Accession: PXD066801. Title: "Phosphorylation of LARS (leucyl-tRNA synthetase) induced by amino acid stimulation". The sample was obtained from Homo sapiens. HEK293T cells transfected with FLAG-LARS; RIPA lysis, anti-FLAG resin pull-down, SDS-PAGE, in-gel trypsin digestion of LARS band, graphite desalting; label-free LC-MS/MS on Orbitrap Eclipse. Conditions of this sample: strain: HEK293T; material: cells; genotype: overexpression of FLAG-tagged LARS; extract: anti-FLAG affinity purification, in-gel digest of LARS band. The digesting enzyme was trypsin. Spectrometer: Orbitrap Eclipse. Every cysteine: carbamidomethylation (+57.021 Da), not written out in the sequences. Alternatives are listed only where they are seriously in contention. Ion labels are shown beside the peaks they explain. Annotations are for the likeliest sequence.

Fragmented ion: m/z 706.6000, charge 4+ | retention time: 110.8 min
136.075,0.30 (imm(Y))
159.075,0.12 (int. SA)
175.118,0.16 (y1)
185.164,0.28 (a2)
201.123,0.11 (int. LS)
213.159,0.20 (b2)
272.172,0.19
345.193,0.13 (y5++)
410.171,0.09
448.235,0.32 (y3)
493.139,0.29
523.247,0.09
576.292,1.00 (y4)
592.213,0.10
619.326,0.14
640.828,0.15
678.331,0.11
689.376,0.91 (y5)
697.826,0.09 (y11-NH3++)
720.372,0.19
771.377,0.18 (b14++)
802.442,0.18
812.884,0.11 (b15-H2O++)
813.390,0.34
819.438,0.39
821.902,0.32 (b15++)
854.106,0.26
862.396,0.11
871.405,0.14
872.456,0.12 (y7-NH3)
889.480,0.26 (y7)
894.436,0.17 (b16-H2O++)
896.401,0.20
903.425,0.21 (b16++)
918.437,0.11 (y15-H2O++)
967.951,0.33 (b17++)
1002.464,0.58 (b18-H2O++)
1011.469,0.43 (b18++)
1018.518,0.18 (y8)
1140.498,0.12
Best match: VLSFTHPTSFHSAETYESLLQCLR (90%)
Modifications: only the fixed ones | Elemental formula: C126H191N33O39S | Protein: Sister chromatid cohesion protein PDS5 homolog A (PDS5A, Q29RF7)